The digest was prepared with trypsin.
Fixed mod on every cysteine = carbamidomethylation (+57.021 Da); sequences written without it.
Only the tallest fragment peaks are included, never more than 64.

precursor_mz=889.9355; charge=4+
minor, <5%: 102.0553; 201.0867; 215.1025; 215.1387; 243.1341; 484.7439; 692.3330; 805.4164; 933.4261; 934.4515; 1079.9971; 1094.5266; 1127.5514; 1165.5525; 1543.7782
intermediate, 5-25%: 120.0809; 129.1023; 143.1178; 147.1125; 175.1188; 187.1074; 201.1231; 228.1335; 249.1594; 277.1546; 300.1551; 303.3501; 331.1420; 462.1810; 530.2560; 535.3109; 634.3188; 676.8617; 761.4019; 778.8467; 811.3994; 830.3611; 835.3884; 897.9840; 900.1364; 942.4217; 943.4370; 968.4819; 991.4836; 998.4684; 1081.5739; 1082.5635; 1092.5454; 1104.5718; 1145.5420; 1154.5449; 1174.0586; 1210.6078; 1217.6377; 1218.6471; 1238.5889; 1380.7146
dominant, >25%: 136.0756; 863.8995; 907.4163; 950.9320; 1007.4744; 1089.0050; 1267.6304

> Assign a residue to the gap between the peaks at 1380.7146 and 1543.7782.
The match is tyrosine (Y): gap 163.0636, residue mass 163.0633.

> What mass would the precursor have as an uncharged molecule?
Take the m/z, subtract 1.00728, multiply what remains by 4, and you get 3555.713 Da.

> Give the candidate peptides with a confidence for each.
IYPHLNTELEGLYLSSGIYCTQNEPEGFRR (near certain, 99%)

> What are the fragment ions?
Imm-E at 102.0553; Imm-F at 120.0809; Imm-Y at 136.0756; y1 at 175.1188; LS internal at 201.1231; EL-CO internal at 215.1387; LN internal at 228.1335; EL internal at 243.1341; a2 at 249.1594; b2 at 277.1546; LEG internal at 300.1551; b8(2+) at 484.7439; y4 at 535.3109; b11(2+) at 634.3188; PHLNTE internal at 692.3330; y6 at 761.4019; y12(2+) at 778.8467; y13(2+) at 835.3884; y14(2+) at 863.8995; y15(2+) at 907.4163; y16-NH3(2+) at 942.4217; y16(2+) at 950.9320; b8 at 968.4819; y17-H2O(2+) at 998.4684; y17(2+) at 1007.4744; y18-H2O(2+) at 1079.9971; b9 at 1081.5739; y18(2+) at 1089.0050; y19(2+) at 1145.5420; y20-NH3(2+) at 1165.5525; y20(2+) at 1174.0586; b10 at 1210.6078; y21(2+) at 1238.5889; b11 at 1267.6304; b12 at 1380.7146; b13 at 1543.7782

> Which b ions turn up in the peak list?
b2, b8, b9, b10, b11, b12 and b13.

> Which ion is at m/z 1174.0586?
At m/z 1174.0586: y20(2+), corresponding to the last 20 residues (GLYLSSGIYCTQNEPEGFRR), charge 2+.

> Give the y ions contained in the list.
y1, y4, y6, y12, y13, y14, y15, y16, y17, y18, y19, y20 and y21.